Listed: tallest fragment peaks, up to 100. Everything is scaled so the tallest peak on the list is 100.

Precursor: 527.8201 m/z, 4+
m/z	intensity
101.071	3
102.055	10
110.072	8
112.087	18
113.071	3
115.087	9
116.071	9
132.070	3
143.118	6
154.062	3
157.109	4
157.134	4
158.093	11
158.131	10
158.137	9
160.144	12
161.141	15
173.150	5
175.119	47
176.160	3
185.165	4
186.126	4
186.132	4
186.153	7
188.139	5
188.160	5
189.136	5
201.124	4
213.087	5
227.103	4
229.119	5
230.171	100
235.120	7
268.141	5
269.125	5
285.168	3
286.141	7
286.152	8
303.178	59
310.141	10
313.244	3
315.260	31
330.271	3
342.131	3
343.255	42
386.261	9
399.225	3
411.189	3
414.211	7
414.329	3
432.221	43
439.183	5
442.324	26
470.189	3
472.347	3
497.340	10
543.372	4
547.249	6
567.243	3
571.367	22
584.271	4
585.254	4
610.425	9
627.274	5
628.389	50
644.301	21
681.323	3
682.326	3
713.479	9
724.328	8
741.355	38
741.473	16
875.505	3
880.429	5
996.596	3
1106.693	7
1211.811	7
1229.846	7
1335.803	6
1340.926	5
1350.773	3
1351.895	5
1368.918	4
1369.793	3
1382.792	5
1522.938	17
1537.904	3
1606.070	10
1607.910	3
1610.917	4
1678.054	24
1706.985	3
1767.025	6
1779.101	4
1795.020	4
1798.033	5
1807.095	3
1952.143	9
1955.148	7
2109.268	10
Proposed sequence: [TMT6plex]-IVEGILK[TMT6plex]RPPDEQR
Reliability: 0.99
Other candidates: -
PTMs: a TMT 6/10/11-plex tag on the N-terminus and a TMT 6/10/11-plex tag on K7
Precursor error: -0.3 ppm
Intensity explained: 64%
Assignments: 230.171 (cleaved tag), 303.178 (y2), 628.389 (b4), 175.119 (y1), 432.221 (y3), 343.255 (b1), 741.355 (y6), 315.260 (a1), 442.324 (b2), 571.367 (b3), 644.301 (y5), 112.087 (imm R-NH3), 741.473 (b5), 158.093 (y1-NH3), 102.055 (imm E), 310.141 (int. PPD), 713.479 (a5), 286.152 (y2-NH3), 724.328 (y6-NH3), 286.141 (int. VEG), 414.211 (y3-H2O), 1211.811 (b7), 547.249 (y4), 439.183 (int. PPDE), 213.087 (int. PD), 229.119 (int. VE), 880.429 (y7-NH3), 627.274 (y5-NH3), 157.109 (y1-H2O), 543.372 (a3), 201.124 (int. VE-CO), 567.243 (int. PPDEQ), 1537.904 (y11), 285.168 (y2-H2O), 414.329 (a2), 342.131 (int. PDE), 399.225 (int. VEGI), 1350.773 (y9-NH3), 101.071 (imm Q), 470.189 (int. PDEQ)

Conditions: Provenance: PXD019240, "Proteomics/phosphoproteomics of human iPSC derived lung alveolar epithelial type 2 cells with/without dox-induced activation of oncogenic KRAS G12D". Sample from Homo sapiens. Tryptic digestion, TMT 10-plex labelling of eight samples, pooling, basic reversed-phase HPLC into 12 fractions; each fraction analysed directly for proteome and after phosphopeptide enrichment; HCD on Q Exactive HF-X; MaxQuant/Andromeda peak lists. Sample details: strain: iPSC line with NKX2-1 GFP and SFTPC tdTomato reporters; material: iPSC-derived alveolar epithelial type 2 cells; genotype: doxycycline-inducible KRAS G12D in AAVS1; extract: whole proteome; tmt mix: doxycycline vs vehicle. The peptides come from proteins digested with trypsin. Mass spectrometer used: Q Exactive HF-X. Peaks come from MaxQuant's processed lists, in which most multiply charged fragments are given as 1+.